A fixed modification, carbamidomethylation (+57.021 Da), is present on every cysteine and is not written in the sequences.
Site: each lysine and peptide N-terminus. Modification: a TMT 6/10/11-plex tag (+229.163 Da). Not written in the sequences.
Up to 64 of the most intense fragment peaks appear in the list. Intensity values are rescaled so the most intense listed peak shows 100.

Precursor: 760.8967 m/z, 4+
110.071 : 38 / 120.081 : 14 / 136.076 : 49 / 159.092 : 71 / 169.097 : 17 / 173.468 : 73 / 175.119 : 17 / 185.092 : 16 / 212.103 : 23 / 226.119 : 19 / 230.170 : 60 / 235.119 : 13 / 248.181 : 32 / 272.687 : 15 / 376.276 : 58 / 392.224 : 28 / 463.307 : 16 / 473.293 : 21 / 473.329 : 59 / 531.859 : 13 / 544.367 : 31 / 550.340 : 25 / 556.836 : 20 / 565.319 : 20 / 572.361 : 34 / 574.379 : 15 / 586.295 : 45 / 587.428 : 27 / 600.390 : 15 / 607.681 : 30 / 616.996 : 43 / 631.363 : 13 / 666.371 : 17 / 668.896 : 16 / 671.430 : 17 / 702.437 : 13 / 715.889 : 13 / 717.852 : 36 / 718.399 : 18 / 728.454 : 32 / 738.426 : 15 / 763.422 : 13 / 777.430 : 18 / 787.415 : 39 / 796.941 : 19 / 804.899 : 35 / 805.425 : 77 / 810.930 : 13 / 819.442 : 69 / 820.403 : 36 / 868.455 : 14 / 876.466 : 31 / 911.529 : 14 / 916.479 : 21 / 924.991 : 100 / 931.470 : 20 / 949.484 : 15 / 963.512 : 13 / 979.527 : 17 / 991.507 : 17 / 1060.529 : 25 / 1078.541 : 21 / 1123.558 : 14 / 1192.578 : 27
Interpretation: LSGGSSSWSNPNN(deam)GEKGPSSTSSK
Assignment confidence: high, 90%
Other possibilities: none in contention
Mods: deamidation on N13
Monoisotopic mass: 3039.5354 Da
Precursor error: +7.3 ppm
Explained intensity: 48%
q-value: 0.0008
Protein match: Peroxisomal membrane protein PEX14 (CTHT_0043690, G0S8W7)
Neutral mass: 3039.558 Da
Residues whose order the peaks leave open: L1-S5, N13-E15, G17-S19, S20-T21
Matched peaks:
110.071 : 38 unassigned / 120.081 : 14 unassigned / 136.076 : 49 unassigned / 159.092 : 71 imm. W / 169.097 : 17 unassigned / 173.468 : 73 unassigned / 175.119 : 17 unassigned / 185.092 : 16 int. PS / 212.103 : 23 int. NP / 226.119 : 19 unassigned / 230.170 : 60 intact tag / 235.119 : 13 unassigned / 248.181 : 32 unassigned / 272.687 : 15 unassigned / 376.276 : 58 y1 / 392.224 : 28 unassigned / 463.307 : 16 y2 / 473.293 : 21 unassigned / 473.329 : 59 unassigned / 531.859 : 13 unassigned / 544.367 : 31 unassigned / 550.340 : 25 y3 / 556.836 : 20 unassigned / 565.319 : 20 unassigned / 572.361 : 34 unassigned / 574.379 : 15 unassigned / 586.295 : 45 unassigned / 587.428 : 27 unassigned / 600.390 : 15 unassigned / 607.681 : 30 unassigned / 616.996 : 43 y14(3+) / 631.363 : 13 b5 / 666.371 : 17 unassigned / 668.896 : 16 y9(2+) / 671.430 : 17 unassigned / 702.437 : 13 unassigned / 715.889 : 13 unassigned / 717.852 : 36 unassigned / 718.399 : 18 b6 / 728.454 : 32 unassigned / 738.426 : 15 y5 / 763.422 : 13 unassigned / 777.430 : 18 a7 / 787.415 : 39 b7-H2O / 796.941 : 19 unassigned / 804.899 : 35 unassigned / 805.425 : 77 b7 / 810.930 : 13 y12-NH3(2+) / 819.442 : 69 y12(2+) / 820.403 : 36 unassigned / 868.455 : 14 unassigned / 876.466 : 31 y13(2+) / 911.529 : 14 unassigned / 916.479 : 21 y14-NH3(2+) / 924.991 : 100 y14(2+) / 931.470 : 20 unassigned / 949.484 : 15 unassigned / 963.512 : 13 a8 / 979.527 : 17 y8 / 991.507 : 17 b8 / 1060.529 : 25 b9-H2O / 1078.541 : 21 b9 / 1123.558 : 14 unassigned / 1192.578 : 27 b10

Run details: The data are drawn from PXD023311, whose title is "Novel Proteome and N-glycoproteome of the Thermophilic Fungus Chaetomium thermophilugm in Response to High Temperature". Sample species: Thermochaetoides thermophila. Experimental condition: strain: CGMCC 3.17990; material: mycelium; medium: CCM medium; time: 3 days growth; temperature: 30, 50 and 55 °C mixed in one TMT set; fraction: 4. The digestion used trypsin. MS instrument: Q Exactive Plus | fragmentation: HCD.